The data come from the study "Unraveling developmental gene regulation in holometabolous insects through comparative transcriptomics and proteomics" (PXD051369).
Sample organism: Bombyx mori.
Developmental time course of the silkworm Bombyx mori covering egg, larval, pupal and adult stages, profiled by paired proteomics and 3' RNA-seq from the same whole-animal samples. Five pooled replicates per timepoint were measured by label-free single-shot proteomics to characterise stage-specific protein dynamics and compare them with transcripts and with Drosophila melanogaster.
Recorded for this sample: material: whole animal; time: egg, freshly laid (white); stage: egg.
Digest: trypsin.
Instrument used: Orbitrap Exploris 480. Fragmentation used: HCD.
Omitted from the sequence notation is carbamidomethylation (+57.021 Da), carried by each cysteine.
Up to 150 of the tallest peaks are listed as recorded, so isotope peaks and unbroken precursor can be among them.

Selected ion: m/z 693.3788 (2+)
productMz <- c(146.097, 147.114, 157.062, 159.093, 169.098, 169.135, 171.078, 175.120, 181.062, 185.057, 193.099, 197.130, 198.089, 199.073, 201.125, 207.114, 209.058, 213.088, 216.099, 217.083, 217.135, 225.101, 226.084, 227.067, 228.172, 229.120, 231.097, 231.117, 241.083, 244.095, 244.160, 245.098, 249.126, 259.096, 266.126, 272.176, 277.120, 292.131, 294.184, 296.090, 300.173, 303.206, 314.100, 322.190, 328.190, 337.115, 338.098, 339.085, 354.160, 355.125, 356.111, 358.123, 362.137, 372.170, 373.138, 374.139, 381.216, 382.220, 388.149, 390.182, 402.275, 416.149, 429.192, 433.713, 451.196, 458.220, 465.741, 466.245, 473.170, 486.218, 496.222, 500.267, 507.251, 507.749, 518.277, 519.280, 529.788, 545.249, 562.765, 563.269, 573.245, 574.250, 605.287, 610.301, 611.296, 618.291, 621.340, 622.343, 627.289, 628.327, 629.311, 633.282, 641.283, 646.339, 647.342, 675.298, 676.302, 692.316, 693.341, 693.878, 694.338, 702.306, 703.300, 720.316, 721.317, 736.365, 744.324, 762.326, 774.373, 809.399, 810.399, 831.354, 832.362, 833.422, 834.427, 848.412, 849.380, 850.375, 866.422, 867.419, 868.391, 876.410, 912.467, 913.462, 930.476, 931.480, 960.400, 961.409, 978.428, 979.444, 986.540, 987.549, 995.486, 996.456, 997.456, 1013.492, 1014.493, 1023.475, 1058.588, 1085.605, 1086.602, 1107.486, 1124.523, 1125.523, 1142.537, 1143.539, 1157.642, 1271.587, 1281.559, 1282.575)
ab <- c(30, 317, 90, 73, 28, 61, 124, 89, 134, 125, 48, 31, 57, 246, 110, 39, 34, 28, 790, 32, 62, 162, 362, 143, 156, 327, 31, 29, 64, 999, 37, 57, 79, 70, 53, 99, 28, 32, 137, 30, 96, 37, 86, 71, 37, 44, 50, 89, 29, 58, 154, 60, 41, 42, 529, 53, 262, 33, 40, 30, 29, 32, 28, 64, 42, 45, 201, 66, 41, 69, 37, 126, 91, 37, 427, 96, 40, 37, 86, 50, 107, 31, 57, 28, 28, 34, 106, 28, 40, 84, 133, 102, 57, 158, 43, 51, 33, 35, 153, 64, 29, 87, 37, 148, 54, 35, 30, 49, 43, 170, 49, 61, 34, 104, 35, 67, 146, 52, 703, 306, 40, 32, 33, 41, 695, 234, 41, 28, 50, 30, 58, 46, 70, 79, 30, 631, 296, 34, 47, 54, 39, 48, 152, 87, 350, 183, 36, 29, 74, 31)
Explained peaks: y1 175.120, y2 322.190, y5 621.340, y6 736.365, y7 833.422, y8 930.476, y8++ 465.741, y9++ 529.788, y10 1157.642, b2 229.120, b3 328.190, y8-H2O 912.467, a2 201.125, y8++ isotope 466.245, y5 isotope 622.343, y7 isotope 834.427, y8 isotope 931.480
Call: VEVKPPDGLEFR
Reliability: 90%
Modifications: none | Precursor error: +5.8 ppm | Matched intensity: 14% | Backbone bonds with an ion: 8 of 11 | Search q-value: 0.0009 | Protein match: Protein SGT1 homolog (101742272, A0A8R2AQA2) | Residues: 202-213